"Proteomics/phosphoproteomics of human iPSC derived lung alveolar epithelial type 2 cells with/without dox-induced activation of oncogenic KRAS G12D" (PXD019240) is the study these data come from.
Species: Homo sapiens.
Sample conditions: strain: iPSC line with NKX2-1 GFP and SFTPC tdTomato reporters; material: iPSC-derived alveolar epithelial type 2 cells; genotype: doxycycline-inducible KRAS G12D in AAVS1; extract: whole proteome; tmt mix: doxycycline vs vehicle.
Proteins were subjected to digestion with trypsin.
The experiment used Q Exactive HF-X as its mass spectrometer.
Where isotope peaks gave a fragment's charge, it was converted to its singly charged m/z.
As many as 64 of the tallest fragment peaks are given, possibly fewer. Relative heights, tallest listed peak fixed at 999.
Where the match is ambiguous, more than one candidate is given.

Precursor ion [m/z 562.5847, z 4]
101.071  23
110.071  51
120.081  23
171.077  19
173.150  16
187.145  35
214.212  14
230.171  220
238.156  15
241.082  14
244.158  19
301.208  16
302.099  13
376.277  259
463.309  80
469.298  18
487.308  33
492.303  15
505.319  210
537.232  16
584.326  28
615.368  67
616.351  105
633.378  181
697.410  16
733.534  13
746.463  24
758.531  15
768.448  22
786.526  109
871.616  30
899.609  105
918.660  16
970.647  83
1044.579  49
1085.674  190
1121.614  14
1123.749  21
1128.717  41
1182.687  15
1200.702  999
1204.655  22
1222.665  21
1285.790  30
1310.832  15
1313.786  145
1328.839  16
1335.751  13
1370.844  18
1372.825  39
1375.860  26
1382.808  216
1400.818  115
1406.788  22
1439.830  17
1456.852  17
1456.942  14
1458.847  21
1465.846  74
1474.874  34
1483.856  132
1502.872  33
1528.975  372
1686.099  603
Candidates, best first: {"[+229.1629]-AQK[+229.1629]LADDLSTLQEK[+229.1629]": "very strong"}
Mods: a TMT 6/10/11-plex tag on the N-terminus, a TMT 6/10/11-plex tag on K3 and a TMT 6/10/11-plex tag on K14
Theoretical neutral mass: 2246.3090 Da
Matched intensity: 64%
Cleavages seen: 12 of 13
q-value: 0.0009
Protein match: Nuclear mitotic apparatus protein 1 (NUMA1, Q14980)
Precursor neutral mass: 2246.310 Da
Fragment assignments:
101.071  23 (Q immonium)
110.071  51 (?)
120.081  23 (?)
171.077  19 (?)
173.150  16 (?)
187.145  35 (?)
214.212  14 (?)
230.171  220 (intact tag)
238.156  15 (?)
241.082  14 (?)
244.158  19 (y2-H2O++)
301.208  16 (b1)
302.099  13 (int ADD)
376.277  259 (y1)
463.309  80 (?)
469.298  18 (?)
487.308  33 (y2-H2O)
492.303  15 (?)
505.319  210 (y2)
537.232  16 (?)
584.326  28 (?)
615.368  67 (y3-H2O)
616.351  105 (y3-NH3)
633.378  181 (y3)
697.410  16 (?)
733.534  13 (?)
746.463  24 (y4)
758.531  15 (a3)
768.448  22 (?)
786.526  109 (b3)
871.616  30 (a4)
899.609  105 (b4)
918.660  16 (?)
970.647  83 (b5)
1044.579  49 (?)
1085.674  190 (b6)
1121.614  14 (?)
1123.749  21 (?)
1128.717  41 (?)
1182.687  15 (b7-H2O)
1200.702  999 (b7)
1204.655  22 (?)
1222.665  21 (?)
1285.790  30 (a8)
1310.832  15 (?)
1313.786  145 (b8)
1328.839  16 (?)
1335.751  13 (?)
1370.844  18 (?)
1372.825  39 (a9)
1375.860  26 (?)
1382.808  216 (b9-H2O)
1400.818  115 (b9)
1406.788  22 (?)
1439.830  17 (?)
1456.852  17 (?)
1456.942  14 (?)
1458.847  21 (?)
1465.846  74 (?)
1474.874  34 (?)
1483.856  132 (b10-H2O)
1502.872  33 (?)
1528.975  372 (?)
1686.099  603 (?)